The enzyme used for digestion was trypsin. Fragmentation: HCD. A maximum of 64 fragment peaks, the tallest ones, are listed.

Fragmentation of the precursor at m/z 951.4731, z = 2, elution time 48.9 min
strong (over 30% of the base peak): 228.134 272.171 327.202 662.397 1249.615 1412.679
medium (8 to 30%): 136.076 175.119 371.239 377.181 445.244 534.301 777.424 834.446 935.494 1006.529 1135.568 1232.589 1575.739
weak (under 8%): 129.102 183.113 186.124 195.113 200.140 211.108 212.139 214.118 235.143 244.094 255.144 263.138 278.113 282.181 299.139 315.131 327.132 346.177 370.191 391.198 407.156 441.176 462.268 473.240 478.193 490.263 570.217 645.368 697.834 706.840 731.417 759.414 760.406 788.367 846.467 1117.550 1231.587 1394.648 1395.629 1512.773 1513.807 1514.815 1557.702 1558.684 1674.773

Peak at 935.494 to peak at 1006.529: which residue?
Peak-to-peak difference 71.035; matches alanine (A), residue mass 71.037.

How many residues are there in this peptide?
Number of residues: 16.

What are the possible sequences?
{"INVYYNEATGN[Deamidated]KYVPR": "almost certain"}

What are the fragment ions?
175.12 = y1, 272.17 = y2, 371.24 = y3, 534.30 = y4, 662.40 = y5, 777.42 = y6, 834.45 = y7, 935.49 = y8, 1006.53 = y9, 1135.57 = y10, 1249.62 = y11, 1412.68 = y12, 706.84 = y12^2, 1575.74 = y13, 788.37 = y13^2, 228.13 = b2, 327.20 = b3, 490.26 = b4, 255.14 = y2-NH3, 645.37 = y5-NH3, 1232.59 = y11-NH3, 697.83 = y12-H2O^2, 211.11 = b2-NH3, 473.24 = b4-NH3, 200.14 = a2, 462.27 = a4, 186.12 = internal-NV-CO, 214.12 = internal-NV, 235.14 = internal-VY-CO, 244.09 = internal-NE, 263.14 = internal-VY, 278.11 = internal-YN, 299.14 = internal-YY-CO, 315.13 = internal-NEA, 327.13 = internal-YY, 377.18 = internal-NVY, 407.16 = internal-YNE, 441.18 = internal-YYN, 478.19 = internal-YNEA, 570.22 = internal-YYNE, 136.08 = immonium Y

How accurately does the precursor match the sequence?
By calculation the m/z is 951.4732, which means an error of -0.1 ppm.

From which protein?
Tubulin beta-2B chain (TUBB2B, Q9BVA1), residues 47 to 62.

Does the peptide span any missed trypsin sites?
Yes: after K12 (1 in all).